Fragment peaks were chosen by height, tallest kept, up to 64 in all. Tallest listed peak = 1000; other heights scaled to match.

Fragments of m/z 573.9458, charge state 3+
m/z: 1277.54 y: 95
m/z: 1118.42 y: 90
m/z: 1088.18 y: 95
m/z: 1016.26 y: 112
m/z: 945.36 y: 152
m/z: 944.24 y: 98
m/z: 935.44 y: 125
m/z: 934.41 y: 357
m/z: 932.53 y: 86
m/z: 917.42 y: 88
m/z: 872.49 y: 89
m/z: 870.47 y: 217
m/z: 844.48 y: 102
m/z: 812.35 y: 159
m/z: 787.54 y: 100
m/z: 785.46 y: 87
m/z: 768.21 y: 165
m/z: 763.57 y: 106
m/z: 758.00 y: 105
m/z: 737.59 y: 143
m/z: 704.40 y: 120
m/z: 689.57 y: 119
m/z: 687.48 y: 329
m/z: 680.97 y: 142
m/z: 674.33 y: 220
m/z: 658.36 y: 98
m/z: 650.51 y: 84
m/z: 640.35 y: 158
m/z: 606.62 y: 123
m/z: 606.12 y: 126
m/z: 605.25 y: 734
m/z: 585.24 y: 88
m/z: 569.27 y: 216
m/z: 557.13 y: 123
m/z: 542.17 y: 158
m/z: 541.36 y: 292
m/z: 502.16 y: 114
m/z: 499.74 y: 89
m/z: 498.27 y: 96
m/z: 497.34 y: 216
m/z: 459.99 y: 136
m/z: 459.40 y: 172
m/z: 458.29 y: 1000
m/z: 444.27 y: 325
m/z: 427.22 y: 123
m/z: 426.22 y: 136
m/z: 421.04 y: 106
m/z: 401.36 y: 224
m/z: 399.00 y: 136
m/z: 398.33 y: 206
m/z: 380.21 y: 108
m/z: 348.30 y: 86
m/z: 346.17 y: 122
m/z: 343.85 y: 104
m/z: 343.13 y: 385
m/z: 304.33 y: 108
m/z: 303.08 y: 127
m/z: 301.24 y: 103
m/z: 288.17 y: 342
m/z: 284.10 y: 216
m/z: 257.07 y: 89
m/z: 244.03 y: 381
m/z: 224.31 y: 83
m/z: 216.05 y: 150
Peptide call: NEVTAGDVDDVM[Oxidation]GILR
Estimated probability: 99%
Alternative assignments: none close
Modifications: oxidation on M12
Elemental formula: C70H118N20O28S
Theoretical neutral mass: 1718.8145 Da
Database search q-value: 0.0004
Measured neutral mass: 1718.816 Da
Order not shown by the fragments: N1-E2, A5-V8, L15-R16
Peak labels:
- a(2), 216.05
- b(2), 244.03
- y(2), 288.17
- b(3), 343.13
- y(3), 401.36
- b(4)-H2O, 426.22
- b(4), 444.27
- y(4), 458.29
- y(4) iso1, 459.40
- b(10)-H2O++, 499.74
- y(5), 605.25
- y(5) iso1, 606.12
- y(13)++, 689.57
- y(6), 704.40
- y(8)-NH3, 917.42
- y(8), 934.41
- y(8) iso1, 935.44

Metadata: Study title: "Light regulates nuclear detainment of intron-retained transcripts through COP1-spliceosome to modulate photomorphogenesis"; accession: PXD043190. The origin of the sample is Arabidopsis thaliana. Sample conditions: genotype: DCS6 overexpression (YFP tag); treatment: immunoprecipitation bait DCS6 (YFP tag). For digestion, trypsin was used. The instrument was Orbitrap Fusion, and the fragmentation method was HCD. Expect fragment mass errors of up to 0.5 m/z.